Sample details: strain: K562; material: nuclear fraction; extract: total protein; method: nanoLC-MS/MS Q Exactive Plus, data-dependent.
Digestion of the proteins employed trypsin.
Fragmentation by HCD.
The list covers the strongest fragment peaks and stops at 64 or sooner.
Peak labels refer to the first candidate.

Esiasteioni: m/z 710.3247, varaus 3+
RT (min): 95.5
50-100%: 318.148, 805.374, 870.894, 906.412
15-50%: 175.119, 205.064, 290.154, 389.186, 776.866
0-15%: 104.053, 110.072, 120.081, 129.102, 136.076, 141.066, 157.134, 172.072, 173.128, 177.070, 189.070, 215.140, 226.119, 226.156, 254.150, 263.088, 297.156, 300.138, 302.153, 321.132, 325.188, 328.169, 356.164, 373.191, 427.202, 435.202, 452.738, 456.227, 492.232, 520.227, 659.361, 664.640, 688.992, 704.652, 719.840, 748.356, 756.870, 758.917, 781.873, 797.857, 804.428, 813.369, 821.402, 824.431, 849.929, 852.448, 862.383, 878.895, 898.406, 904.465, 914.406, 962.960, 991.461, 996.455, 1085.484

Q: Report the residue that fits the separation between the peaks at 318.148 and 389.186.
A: Gap: 71.038 | Match: alanine (A) | Residue mass: 71.037

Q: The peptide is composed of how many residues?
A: Residues: 21.

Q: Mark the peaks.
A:
| m/z | ion |
|---|---|
| 175.12 | y1 |
| 435.20 | y3 |
| 904.47 | y7 |
| 452.74 | y7(2+) |
| 719.84 | y13(2+) |
| 776.87 | y15(2+) |
| 805.37 | y16(2+) |
| 870.89 | y17(2+) |
| 906.41 | y18(2+) |
| 962.96 | y19(2+) |
| 991.46 | y20(2+) |
| 205.06 | b2 |
| 318.15 | b3 |
| 389.19 | b4 |
| 520.23 | b5 |
| 862.38 | y17-NH3(2+) |
| 141.07 | b2-CH4SO |
| 254.15 | b3-CH4SO |
| 300.14 | b3-H2O |
| 325.19 | b4-CH4SO |
| 456.23 | b5-CH4SO |
| 177.07 | a2 |
| 290.15 | a3 |
| 492.23 | a5 |
| 688.99 | prec-CH4SO(3+) |
| 704.65 | prec-NH3(3+) |
| 172.07 | int GGG |
| 189.07 | int MG |
| 373.19 | int GLAM |
| 104.05 | imm(M) |
| 120.08 | imm(F) |

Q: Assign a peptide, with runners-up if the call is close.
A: M(ox)GLAMGGGGGASFDRAIEMER
Confidence: 99%

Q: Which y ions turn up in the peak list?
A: y1, y3, y7, y13, y15, y16, y17, y18, y19 and y20.

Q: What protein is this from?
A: Heterogeneous nuclear ribonucleoprotein M (HNRNPM, P52272), residues 607 to 627.

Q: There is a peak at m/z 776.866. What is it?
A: You are looking at y15(2+) at m/z 776.866, which corresponds to the last 15 residues (GGGGASFDRAIEMER), charge 2+.

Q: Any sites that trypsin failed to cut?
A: The missed-cleavage count is 1, with no cut after R15.